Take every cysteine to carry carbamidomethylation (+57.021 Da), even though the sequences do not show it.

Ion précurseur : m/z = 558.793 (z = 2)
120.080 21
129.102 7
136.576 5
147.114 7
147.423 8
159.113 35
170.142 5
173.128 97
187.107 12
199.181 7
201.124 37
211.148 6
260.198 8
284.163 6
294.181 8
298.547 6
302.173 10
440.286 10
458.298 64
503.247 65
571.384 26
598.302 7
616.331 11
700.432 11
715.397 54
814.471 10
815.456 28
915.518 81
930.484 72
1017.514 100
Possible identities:
1) VSDDELPTIK	0.99
Modifications: none
Bonds covered: 8 of 9
Precursor neutral mass: 1115.571 Da
Residues the ladder does not order: P7-T8
Identified fragments:
120.080 21 [?]
129.102 7 [y1-H2O]
136.576 5 [?]
147.114 7 [y1]
147.423 8 [?]
159.113 35 [a2]
170.142 5 [?]
173.128 97 [?]
187.107 12 [b2]
199.181 7 [?]
201.124 37 [?]
211.148 6 [?]
260.198 8 [y2]
284.163 6 [?]
294.181 8 [?]
298.547 6 [?]
302.173 10 [?]
440.286 10 [y4-H2O]
458.298 64 [y4]
503.247 65 [?]
571.384 26 [y5]
598.302 7 [?]
616.331 11 [?]
700.432 11 [y6]
715.397 54 [?]
814.471 10 [?]
815.456 28 [y7]
915.518 81 [?]
930.484 72 [y8]
1017.514 100 [y9]

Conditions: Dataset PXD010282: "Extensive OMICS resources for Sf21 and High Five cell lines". Organisms in this study: Spodoptera frugiperda and Trichoplusia ni. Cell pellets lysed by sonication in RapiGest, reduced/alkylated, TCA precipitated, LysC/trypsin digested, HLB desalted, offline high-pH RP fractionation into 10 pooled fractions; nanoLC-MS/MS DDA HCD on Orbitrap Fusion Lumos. Recorded for this sample: strain: High Five; material: cells; extract: tryptic peptides, high pH reversed-phase prefractionated; method: MaxQuant Andromeda peak list, HCD FTMS. The proteins had been digested by trypsin. Fragment peaks have been charge-reduced to 1+ wherever their charge could be determined.